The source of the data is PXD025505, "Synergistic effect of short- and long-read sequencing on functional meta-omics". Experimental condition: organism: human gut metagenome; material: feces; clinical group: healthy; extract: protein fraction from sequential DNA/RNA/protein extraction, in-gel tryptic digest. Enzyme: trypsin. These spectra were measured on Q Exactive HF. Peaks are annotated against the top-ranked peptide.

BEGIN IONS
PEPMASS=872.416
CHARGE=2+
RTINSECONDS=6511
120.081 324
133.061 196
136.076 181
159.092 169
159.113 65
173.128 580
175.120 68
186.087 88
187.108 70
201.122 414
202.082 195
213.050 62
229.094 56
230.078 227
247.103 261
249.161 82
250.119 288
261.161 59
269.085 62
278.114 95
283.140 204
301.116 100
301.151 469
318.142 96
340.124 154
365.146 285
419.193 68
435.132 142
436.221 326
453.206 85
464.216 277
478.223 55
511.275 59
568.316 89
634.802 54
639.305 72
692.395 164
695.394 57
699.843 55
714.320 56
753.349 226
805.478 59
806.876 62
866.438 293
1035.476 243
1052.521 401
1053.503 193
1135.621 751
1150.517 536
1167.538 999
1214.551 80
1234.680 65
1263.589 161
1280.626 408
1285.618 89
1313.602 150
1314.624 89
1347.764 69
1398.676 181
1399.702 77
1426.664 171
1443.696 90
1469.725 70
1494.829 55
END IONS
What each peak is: none
Top candidate: not identified